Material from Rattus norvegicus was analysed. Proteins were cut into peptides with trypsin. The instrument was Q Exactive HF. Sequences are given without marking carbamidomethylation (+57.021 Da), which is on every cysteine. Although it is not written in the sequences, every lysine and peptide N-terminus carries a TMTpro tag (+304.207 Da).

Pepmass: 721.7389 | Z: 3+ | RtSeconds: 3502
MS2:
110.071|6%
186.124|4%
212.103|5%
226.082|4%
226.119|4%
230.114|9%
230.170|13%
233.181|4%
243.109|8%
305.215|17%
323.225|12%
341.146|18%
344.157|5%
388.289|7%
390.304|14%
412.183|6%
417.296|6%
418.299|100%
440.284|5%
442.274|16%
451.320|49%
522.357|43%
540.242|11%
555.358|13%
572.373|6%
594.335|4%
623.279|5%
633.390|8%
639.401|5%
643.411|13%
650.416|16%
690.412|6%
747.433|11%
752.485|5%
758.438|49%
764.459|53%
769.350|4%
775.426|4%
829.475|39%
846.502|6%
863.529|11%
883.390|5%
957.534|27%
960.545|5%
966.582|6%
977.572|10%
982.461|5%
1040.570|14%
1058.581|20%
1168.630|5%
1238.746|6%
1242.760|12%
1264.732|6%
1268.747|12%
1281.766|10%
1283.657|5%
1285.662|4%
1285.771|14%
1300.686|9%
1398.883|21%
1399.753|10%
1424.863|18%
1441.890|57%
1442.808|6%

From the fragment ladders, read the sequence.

Precursor m/z = 721.7389, charge = 3+, neutral mass = 2162.195 Da.

y ladder as read from the C-terminus, with water plus a proton (19.018) as the base:
y1 451.320: +432.302 = K(+304.21)
y2 522.357: +71.037 = A
y3 650.416: +128.059 = Q
y4 764.459: +114.043 = N
y5 863.529: +99.070 = V
y6 977.572: +114.043 = N
Last y ion to whole peptide (MH+): 1185.63 = a gap that this step does not resolve

Reading from the N-terminal end, the b series starts at a proton (1.007):
b1 418.299: +417.292 = L/I with the terminal +304.21
b3 572.373: +154.074 = a gap that may be G + P (this step gives no order)
b4 643.411: +71.038 = A
b5 758.438: +115.027 = D
b6 829.475: +71.037 = A
b7 957.534: +128.059 = Q
b8 1058.581: +101.047 = T
b10 1300.686: +242.105 = a gap that may be N + Q (this step gives no order)
b11 1399.753: +99.067 = V

Between the cleavages of b 1058.581 and y 977.572, by the precursor mass: 128.06 = Q

The steps fix L(154.074 Da)ADAQTQNVNQAK, where a mass stands for residues that they leave open. L is written for L/I.

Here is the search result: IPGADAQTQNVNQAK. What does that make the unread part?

154.074 Da is PG, whose residues add up to 154.074.
Its calculated mass is 2162.194 Da, and the precursor gives 2162.195.

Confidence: almost certain
Peak identities: 451.32 [y1 +K]; 522.36 [y2 +A]; 650.42 [y3 +Q]; 764.46 [y4 +N]; 863.53 [y5 +V]; 977.57 [y6 +N]; 418.30 [b1 +I]; 572.37 [b3 +PG]; 643.41 [b4 +A]; 758.44 [b5 +D]; 829.48 [b6 +A]; 957.53 [b7 +Q]; 1058.58 [b8 +T]; 1300.69 [b10 +QN]; 1399.75 [b11 +V]; 633.39 [y3-NH3]; 747.43 [y4-NH3]; 846.50 [y5-NH3]; 960.55 [y6-NH3]; 1040.57 [b8-H2O]; 1168.63 [b9-H2O]; 1283.66 [b10-NH3]; 390.30 [a1]; 212.10 [QT-H2O internal]; 226.12 [PGA internal]; 230.11 [QT internal]; 243.11 [QN internal]; 341.15 [PGAD internal]; 344.16 [TQN internal]; 412.18 [PGADA internal]; 540.24 [PGADAQ internal]; 305.22 [tag ion]